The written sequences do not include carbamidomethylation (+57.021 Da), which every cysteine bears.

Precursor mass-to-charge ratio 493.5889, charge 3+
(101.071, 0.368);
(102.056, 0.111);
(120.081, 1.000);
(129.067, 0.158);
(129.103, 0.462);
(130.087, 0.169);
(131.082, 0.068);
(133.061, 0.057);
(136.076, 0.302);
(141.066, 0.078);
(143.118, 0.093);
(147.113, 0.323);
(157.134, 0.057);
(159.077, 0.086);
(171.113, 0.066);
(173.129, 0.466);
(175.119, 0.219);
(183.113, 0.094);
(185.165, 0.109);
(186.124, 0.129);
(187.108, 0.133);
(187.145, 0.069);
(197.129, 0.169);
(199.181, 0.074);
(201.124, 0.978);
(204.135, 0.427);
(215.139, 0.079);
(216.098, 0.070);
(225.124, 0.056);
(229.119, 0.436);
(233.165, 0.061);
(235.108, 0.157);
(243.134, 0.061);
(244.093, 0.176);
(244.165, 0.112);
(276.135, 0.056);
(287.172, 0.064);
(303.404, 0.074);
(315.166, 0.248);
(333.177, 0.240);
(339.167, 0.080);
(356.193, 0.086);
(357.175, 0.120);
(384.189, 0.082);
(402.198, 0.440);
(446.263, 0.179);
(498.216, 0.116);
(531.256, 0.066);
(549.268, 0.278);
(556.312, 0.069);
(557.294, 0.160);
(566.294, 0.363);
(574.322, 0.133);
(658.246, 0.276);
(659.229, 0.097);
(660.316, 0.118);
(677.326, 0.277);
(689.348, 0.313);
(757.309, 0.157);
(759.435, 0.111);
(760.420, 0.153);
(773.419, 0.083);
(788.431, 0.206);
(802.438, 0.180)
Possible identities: {"KGTDFQLN(deam)QLEGK": "secure"}
Molecular formula: C64H103N17O23; Theoretical neutral mass: 1477.7413 Da; Precursor mass error: +2.4 ppm; Share of listed intensity explained: 67%; Backbone bonds with an ion: 11 of 12; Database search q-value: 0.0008
Peak identities: 101.071 = imm Q, 102.056 = imm E, 120.081 = imm F, 129.103 = y1-H2O, 130.087 = y1-NH3, 131.082 = internal GT-CO, 141.066 = internal GT-H2O, 147.113 = y1, 159.077 = internal GT, 186.124 = b2, 187.108 = y2-NH3, 201.124 = internal LN(deam)-CO, 204.135 = y2, 215.139 = internal LE-CO, 216.098 = internal N(deam)Q-CO, 225.124 = internal LE-H2O, 229.119 = internal LN(deam), 243.134 = internal LE, 244.093 = internal N(deam)Q, 276.135 = internal FQ, 287.172 = b3, 315.166 = y3-H2O, 333.177 = y3, 339.167 = b6++, 357.175 = internal QLN(deam), 384.189 = b4-H2O, 402.198 = b4, 446.263 = y4, 531.256 = b5-H2O, 549.268 = b5, 556.312 = y5-H2O, 557.294 = y5-NH3, 574.322 = y5, 677.326 = b6, 689.348 = y6, 802.438 = y7

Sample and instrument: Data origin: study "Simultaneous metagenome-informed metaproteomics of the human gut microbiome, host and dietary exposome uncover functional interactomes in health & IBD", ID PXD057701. Species listed for the study: Homo sapiens and Mus musculus. The sample was digested using trypsin. Fragmentation was done with HCD.